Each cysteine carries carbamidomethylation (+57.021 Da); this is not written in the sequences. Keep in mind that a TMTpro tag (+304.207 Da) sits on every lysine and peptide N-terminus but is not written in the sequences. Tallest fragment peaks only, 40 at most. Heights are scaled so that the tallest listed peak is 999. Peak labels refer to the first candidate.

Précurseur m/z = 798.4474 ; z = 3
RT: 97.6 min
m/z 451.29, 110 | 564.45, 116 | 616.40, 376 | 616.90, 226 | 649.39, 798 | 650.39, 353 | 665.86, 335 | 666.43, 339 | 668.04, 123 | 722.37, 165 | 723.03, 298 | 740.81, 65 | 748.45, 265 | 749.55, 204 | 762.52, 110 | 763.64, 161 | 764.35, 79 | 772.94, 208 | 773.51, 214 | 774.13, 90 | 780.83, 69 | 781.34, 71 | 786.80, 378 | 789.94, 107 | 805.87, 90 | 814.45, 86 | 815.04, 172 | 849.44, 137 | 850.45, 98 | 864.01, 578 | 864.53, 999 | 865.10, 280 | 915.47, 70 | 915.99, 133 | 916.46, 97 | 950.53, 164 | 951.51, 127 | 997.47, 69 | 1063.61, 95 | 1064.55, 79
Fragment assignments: 616.40 -> b9++ | 649.39 -> y5 | 650.39 -> y5 isotope | 665.86 -> b10++ | 722.37 -> b11++ | 748.45 -> y6 | 772.94 -> b12++ | 814.45 -> b13-H2O++ | 849.44 -> y7 | 864.01 -> b14-H2O++ | 950.53 -> y8 | 951.51 -> y8 isotope | 1063.61 -> y9 | 1064.55 -> y9 isotope
Top hit: TLSPDLTQAVLTTVPETFR
Est. probability: 0.90
PTMs: only the fixed ones
Molecular formula: C101[13C]7H178N24[15N]2O34
Monoisotopic mass: 2392.3174 Da
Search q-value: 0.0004
Protein: Siderophore biosynthesis non-ribosomal peptide synthetase modules, Bacillibactin synthetase component F (KY5_0657c, A0A291Q2F5)
Residues: 5542-5560
Taxon: Streptomyces formicae
Neutral mass: 2392.320 Da

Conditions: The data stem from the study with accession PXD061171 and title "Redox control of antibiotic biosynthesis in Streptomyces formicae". The sample comes from Streptomyces formicae. Recorded for this sample: material: whole-cell biomass; medium: SFM agar; time: 5 days growth. Cleavage enzyme: trypsin. Spectra were recorded on Orbitrap Eclipse using CID fragmentation. The fragment scans are low resolution (about ±0.5 m/z).